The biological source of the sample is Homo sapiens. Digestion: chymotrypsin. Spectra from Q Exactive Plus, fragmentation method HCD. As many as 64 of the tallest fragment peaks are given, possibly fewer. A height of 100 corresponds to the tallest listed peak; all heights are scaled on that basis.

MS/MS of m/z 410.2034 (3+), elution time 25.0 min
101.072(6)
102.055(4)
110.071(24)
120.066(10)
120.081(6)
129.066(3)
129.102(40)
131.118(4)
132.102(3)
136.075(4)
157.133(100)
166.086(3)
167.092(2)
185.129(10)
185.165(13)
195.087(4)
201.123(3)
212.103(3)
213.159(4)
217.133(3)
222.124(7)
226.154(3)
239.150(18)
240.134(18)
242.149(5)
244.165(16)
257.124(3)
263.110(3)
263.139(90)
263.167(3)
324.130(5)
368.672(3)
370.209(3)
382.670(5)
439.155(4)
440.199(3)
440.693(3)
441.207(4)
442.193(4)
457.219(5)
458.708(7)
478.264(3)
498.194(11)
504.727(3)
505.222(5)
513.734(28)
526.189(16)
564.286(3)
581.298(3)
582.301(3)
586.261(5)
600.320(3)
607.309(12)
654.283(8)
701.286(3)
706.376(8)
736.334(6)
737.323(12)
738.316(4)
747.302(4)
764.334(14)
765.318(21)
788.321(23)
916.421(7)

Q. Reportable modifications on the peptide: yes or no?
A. No modifications to list.

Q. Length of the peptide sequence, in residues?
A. A total of 11 residues.

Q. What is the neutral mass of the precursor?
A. 1227.588 Da, i.e. (m/z − 1.00728) × 3.

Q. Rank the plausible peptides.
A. AIQKSDEGHPF - very strong, 99%

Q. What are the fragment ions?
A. 101.072 Q immonium | 102.055 E immonium | 110.071 H immonium | 120.081 F immonium | 157.133 a2 | 166.086 y1 | 167.092 internal-GH-CO | 185.129 b2 | 195.087 internal-GH | 242.149 internal-IQ | 263.139 y2 | 324.130 internal-EGH | 439.155 internal-DEGH | 457.219 y4 | 458.708 y8²⁺ | 513.734 y9-H2O²⁺ | 586.261 y5 | 701.286 y6 | 788.321 y7 | 916.421 y8

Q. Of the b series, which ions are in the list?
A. b2.

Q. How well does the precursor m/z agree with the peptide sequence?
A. Referenced to the computed m/z of 410.2034, the error is 0.0 ppm.

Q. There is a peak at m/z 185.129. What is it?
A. Peak at m/z 185.129, assigned b2: the first 2 residues (AI), charge 1+.